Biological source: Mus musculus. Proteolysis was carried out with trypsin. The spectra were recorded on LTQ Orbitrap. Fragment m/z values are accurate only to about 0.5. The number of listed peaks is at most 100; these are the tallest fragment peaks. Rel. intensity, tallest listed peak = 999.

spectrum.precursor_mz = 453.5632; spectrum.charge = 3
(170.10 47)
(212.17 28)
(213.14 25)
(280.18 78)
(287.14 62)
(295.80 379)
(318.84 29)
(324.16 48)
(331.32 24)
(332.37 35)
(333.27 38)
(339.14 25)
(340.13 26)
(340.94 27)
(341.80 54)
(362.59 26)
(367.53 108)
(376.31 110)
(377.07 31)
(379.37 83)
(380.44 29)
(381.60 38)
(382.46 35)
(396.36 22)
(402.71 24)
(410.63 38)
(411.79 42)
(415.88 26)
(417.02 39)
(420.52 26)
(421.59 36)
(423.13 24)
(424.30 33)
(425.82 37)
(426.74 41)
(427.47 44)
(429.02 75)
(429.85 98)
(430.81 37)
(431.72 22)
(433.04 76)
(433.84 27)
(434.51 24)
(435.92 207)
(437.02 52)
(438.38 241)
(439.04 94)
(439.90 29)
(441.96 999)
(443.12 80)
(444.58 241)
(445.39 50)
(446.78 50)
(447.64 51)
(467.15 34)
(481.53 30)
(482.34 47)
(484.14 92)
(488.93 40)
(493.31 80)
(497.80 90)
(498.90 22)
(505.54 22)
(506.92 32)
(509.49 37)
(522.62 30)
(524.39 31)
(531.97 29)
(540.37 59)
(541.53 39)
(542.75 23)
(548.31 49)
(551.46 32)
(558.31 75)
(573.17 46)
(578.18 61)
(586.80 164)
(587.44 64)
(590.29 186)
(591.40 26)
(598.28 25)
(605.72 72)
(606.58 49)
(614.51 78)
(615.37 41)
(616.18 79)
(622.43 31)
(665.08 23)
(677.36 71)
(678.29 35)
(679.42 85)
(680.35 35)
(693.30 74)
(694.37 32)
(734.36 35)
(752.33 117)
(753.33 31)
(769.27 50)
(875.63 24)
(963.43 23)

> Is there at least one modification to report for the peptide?
Yes, namely carbamidomethylation on C2 and a heavy SILAC label on R11.

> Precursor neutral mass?
In daltons, 1357.668, from (m/z − 1.00728) × 3.

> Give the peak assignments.
y5^2 295.80; y8^2 438.38; y10^2 586.80; b6-H2O^2 376.31; b3 484.14; y9-H2O^2 497.80; y3 379.37; y4 493.31; y2 280.18; y6 677.36; b6 769.27; y6+i 678.29; y3+i 380.44

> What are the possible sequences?
WC(+57.02)HPTSPNVVR(+6.02)
P(correct): 99%
Also possible: nothing close

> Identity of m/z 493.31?
The peak at m/z 493.31 is assigned to y4, which represents the last 4 residues (NVVR), charge 1+.

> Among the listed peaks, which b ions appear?
b3 and b6.